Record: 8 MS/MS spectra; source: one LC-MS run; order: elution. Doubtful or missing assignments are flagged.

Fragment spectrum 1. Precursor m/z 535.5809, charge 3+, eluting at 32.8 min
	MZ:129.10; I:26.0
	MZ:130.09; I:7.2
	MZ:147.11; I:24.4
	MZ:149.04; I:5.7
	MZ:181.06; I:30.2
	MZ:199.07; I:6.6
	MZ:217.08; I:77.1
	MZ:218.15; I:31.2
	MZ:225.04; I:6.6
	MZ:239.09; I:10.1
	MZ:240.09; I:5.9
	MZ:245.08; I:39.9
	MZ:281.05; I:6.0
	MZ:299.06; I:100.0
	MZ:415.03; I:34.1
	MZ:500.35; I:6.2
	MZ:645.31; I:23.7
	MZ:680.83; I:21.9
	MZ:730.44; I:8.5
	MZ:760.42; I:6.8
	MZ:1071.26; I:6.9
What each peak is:
147.11 → y1 +K
218.15 → y2 +A
760.42 → y7
645.31 → y12++
680.83 → y13++ +A
245.08 → b2 +DE
129.10 → y1-H2O
130.09 → y1-NH3
217.08 → a2
Candidate: DEAGEDLDKAVEDAK (90%)

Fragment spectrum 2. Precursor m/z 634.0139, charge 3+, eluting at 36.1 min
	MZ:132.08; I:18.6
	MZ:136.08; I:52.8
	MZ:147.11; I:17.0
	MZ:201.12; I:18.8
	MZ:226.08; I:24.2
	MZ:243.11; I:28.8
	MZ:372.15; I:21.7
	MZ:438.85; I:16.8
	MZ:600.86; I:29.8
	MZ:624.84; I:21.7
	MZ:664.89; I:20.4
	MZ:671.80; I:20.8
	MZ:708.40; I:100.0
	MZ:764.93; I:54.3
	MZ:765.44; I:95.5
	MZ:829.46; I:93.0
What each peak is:
600.86 → y11++
664.89 → y12++ +Q
708.40 → y13++ +S
764.93 → y14++ +L
829.46 → y15++ +E
243.11 → b2 +NQ
372.15 → b3 +E
226.08 → b2-NH3
201.12 → LS internal
Candidate: NQELSQSVTSATRPLLR (90%)

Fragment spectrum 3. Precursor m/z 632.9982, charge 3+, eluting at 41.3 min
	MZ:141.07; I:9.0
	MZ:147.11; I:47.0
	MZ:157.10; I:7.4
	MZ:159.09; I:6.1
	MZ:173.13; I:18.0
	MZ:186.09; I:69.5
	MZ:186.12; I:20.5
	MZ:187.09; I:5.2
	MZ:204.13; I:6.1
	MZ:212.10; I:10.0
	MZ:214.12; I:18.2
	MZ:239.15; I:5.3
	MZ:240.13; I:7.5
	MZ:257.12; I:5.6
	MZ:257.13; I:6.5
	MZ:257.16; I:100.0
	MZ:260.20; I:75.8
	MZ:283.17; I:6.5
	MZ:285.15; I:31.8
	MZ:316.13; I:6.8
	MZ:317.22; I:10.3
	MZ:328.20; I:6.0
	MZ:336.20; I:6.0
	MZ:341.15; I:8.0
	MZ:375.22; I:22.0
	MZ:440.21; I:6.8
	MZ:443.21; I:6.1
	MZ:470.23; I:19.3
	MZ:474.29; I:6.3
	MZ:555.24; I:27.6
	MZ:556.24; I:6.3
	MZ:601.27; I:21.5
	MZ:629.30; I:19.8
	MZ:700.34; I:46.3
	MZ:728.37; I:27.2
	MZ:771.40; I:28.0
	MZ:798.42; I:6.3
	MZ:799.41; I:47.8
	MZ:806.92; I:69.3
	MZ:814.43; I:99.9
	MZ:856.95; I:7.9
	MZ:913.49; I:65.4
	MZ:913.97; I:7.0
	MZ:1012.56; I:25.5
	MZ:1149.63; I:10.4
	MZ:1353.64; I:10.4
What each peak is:
147.11 → y1 +K
260.20 → y2 +I
375.22 → y3 +D
474.29 → y4 +V
814.43 → y7 +PNE
913.49 → y8 +V
1012.56 → y9 +V
1149.63 → y10 +H
771.40 → y14++
806.92 → y15++ +A
186.09 → b3 +AGG
285.15 → b4 +V
443.21 → b10++
700.34 → y6-NH3
629.30 → b8-H2O
257.16 → a4
157.10 → GV internal
212.10 → PN internal
214.12 → GGV internal
336.20 → HVV internal
341.15 → PNE internal
440.21 → VPNE internal
Candidate: AGGVASGFTHVVPNEVDIK (99%)

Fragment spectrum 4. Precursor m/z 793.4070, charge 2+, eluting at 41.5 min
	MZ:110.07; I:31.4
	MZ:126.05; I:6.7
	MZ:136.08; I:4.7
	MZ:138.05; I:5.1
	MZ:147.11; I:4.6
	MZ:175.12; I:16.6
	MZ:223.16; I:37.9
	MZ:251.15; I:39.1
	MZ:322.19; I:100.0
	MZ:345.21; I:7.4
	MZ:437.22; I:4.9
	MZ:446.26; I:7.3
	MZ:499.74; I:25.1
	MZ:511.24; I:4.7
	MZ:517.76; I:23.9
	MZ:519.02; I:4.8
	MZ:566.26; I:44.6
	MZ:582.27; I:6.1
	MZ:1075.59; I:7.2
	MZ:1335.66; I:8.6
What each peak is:
147.11 → y1 +K
345.21 → y3 +PT
446.26 → y4 +T
1075.59 → y10
1335.66 → y12 +ME
251.15 → b2 +HL
511.24 → b4 +ME
582.27 → b5 +A
223.16 → a2
110.07 → imm H
136.08 → imm Y
Candidate: HLMEAPANYITPTK (90%)

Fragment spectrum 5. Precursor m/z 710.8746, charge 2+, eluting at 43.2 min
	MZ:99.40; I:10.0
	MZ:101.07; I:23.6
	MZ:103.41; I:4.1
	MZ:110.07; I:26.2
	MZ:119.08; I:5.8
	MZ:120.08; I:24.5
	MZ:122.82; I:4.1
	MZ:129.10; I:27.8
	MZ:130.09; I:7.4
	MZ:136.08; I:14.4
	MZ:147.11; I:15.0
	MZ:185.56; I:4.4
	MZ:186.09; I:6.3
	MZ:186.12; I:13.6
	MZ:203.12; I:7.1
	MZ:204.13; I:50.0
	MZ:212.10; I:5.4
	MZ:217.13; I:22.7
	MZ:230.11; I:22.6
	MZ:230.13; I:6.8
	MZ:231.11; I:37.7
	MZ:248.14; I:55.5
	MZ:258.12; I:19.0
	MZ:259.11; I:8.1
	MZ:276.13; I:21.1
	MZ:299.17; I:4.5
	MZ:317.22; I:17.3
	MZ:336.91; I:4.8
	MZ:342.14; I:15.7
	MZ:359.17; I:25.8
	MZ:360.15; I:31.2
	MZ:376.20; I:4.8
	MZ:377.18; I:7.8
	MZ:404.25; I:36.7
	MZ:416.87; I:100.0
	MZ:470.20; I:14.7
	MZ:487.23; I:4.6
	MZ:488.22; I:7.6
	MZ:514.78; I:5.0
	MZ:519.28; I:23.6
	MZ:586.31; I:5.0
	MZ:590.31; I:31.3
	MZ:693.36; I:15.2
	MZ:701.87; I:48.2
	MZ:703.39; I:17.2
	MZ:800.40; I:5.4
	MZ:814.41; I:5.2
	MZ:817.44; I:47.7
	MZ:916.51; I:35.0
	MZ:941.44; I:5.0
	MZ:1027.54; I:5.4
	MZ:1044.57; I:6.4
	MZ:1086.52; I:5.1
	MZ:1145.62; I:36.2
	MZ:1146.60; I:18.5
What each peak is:
147.11 → y1 +K
204.13 → y2 +G
317.22 → y3 +L
404.25 → y4 +S
519.28 → y5 +D
590.31 → y6 +A
703.39 → y7 +L
817.44 → y8 +N
916.51 → y9 +V
1044.57 → y10 +Q
1145.62 → y11 +T
276.13 → b2 +QF
377.18 → b3 +T
129.10 → y1-H2O
130.09 → y1-NH3
186.12 → y2-H2O
800.40 → y8-NH3
1027.54 → y10-NH3
258.12 → b2-H2O
259.11 → b2-NH3
359.17 → b3-H2O
360.15 → b3-NH3
487.23 → b4-H2O
488.22 → b4-NH3
814.41 → b7-NH3
1086.52 → b10-H2O
101.07 → a1
248.14 → a2
701.87 → p-H2O++
212.10 → TQ-H2O internal
230.11 → TQ internal
120.08 → imm F
Candidate: QFTQVNLADSLGK (99%)

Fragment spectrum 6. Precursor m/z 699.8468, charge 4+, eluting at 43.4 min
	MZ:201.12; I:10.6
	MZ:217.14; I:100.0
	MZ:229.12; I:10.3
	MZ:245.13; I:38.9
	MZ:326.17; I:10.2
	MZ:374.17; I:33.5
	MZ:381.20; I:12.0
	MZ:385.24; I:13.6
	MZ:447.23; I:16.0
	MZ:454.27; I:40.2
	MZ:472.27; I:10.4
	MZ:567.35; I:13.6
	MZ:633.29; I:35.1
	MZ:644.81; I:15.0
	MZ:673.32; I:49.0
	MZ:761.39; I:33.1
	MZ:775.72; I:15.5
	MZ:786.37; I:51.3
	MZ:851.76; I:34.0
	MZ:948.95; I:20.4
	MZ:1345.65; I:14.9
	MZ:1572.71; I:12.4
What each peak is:
447.23 → y4
633.29 → y6 +AD
761.39 → y7 +K
381.20 → y7++
644.81 → y12++
673.32 → y13++ +G
786.37 → y15++ +PE
948.95 → y18++ +PDL
245.13 → b2 +MI
374.17 → b3 +E
217.14 → a2
201.12 → EV-CO internal
229.12 → EV internal
326.17 → PDL internal
454.27 → KPDL internal
Candidate: MIEVLGEKPDLPEGPSDDLKADASNR (45%); else MIEVLGEKPDLPEGPSDDIKADASNR (45%)
The I/L forms fit the peaks equally well.

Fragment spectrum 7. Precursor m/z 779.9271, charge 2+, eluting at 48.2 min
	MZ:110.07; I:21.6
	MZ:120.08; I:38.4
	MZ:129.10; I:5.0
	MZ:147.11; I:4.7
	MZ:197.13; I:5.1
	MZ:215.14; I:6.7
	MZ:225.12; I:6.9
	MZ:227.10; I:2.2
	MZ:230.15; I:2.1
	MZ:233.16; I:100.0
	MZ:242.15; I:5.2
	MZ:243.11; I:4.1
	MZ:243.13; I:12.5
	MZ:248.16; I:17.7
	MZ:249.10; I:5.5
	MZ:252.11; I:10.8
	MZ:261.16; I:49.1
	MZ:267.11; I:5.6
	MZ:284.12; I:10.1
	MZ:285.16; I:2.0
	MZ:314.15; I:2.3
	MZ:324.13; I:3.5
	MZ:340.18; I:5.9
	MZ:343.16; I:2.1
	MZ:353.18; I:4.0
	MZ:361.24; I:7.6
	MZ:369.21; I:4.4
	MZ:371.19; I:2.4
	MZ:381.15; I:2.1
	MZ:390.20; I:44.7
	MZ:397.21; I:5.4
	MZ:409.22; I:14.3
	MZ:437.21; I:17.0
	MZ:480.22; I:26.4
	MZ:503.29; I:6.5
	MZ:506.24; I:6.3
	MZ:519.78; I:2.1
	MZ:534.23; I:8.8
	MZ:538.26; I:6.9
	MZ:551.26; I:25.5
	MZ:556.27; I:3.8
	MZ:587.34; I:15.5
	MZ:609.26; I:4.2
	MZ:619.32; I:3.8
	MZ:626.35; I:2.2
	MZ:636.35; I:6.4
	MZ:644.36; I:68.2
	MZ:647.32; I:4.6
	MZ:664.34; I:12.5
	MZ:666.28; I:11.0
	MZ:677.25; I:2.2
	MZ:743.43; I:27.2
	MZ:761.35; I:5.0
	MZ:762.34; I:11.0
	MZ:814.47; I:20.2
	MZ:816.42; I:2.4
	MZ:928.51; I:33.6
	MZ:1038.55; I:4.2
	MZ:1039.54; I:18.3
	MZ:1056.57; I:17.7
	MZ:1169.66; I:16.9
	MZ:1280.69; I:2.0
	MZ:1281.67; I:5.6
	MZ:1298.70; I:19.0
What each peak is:
147.11 → y1 +K
248.16 → y2 +T
361.24 → y3 +I
587.34 → y5 +PE
644.36 → y6 +G
743.43 → y7 +V
814.47 → y8 +A
928.51 → y9 +N
1056.57 → y10 +Q
1169.66 → y11 +L
1298.70 → y12 +E
261.16 → b2 +FI
390.20 → b3 +E
503.29 → b4 +L
816.42 → b7 +QNA
129.10 → y1-H2O
230.15 → y2-H2O
626.35 → y6-H2O
1038.55 → y10-H2O
1039.54 → y10-NH3
519.78 → y10-H2O++
1280.69 → y12-H2O
1281.67 → y12-NH3
233.16 → a2
197.13 → IT-H2O internal
215.14 → IT internal
225.12 → IE-H2O internal
227.10 → PE internal
242.15 → LQ internal
243.11 → QN internal
243.13 → IE internal
284.12 → GPE internal
285.16 → NAV internal
314.15 → QNA internal
340.18 → PEI internal
353.18 → ELQ-H2O internal
371.19 → ELQ internal
397.21 → GPEI internal
120.08 → imm F
Candidate: FIELQNAVGPEITK (99%)

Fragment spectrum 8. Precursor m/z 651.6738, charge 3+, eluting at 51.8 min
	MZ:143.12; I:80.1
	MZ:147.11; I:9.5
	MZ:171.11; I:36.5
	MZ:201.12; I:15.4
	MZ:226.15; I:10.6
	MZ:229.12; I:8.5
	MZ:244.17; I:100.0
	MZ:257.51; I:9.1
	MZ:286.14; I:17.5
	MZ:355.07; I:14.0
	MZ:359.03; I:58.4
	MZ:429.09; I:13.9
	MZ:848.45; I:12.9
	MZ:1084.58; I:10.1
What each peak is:
147.11 → y1 +K
244.17 → y2 +P
848.45 → y7
1084.58 → y9 +HV
171.11 → b2 +GL
286.14 → b3 +D
226.15 → y2-H2O
143.12 → a2
201.12 → LD-CO internal
229.12 → LD internal
Candidate: GLDIENVQHVINYDVPK (90%)

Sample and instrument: The sample was sourced from Xenopus laevis. The study asks which phosphatase dephosphorylates Arpp19 at serine 109 to release Xenopus oocytes from prophase arrest in response to progesterone, and identifies PP2A-B55δ. Proteomic analysis by LC-MS/MS was used in support of this work. Proteins trypsin-digested overnight, desalted on ZipTip C18; nanoLC (50 cm PepMap C18, 98 min gradient) on Q Exactive Plus, full scan 70,000 resolution, HCD Top20 data-dependent MS/MS. Digest: trypsin. Instrument = Q Exactive Plus.